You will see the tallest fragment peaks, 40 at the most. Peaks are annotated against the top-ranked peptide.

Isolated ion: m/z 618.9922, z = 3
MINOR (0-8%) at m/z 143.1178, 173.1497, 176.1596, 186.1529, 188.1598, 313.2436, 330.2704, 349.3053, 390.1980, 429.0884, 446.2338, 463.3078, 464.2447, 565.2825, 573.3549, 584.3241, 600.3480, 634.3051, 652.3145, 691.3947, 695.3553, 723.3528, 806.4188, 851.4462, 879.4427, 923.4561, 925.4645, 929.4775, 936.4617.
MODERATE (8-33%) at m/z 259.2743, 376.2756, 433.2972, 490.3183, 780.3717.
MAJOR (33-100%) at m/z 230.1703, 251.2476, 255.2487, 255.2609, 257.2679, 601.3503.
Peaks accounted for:
ion	m/z
whole tag	230.17
y1	376.28
y2	463.31
b3	565.28
b4-H2O	634.31
b4	652.31
y5	691.39
a5	695.36
b5	723.35
b6	780.37
y6	806.42
a7	851.45
b7	879.44
b8	936.46
Candidate: [TMT6plex]-GYDSAGVGIDGGNSK[TMT6plex]
Probability: 0.90
Other possibilities: -
Modified residues: a TMT 6/10/11-plex tag on the N-terminus and a TMT 6/10/11-plex tag on K15; Formula: C73[13C]8H129N19[15N]2O28; Error: +1.2 ppm; Share of listed intensity explained: 22%; Bond coverage: 10 of 14; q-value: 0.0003; Protein match: glutamine--fructose-6-phosphate transaminase (isomerizing) (A0A3Q2FRW6); Residues: 34-48; Precursor neutral mass: 1853.955 Da; Residues the ladder does not order: G1-D3, G11-N13

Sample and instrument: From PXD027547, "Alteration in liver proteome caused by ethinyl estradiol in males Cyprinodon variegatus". The sample derives from Cyprinodon variegatus. The sample: run type: fraction series; material: liver; sex: male; TMT mix: 5 ethinyl estradiol 100 ng/L pools and 5 solvent control (DMSO) pools; time: 7 days exposure. The proteins had been digested by trypsin. MS/MS acquired on LTQ Orbitrap Elite.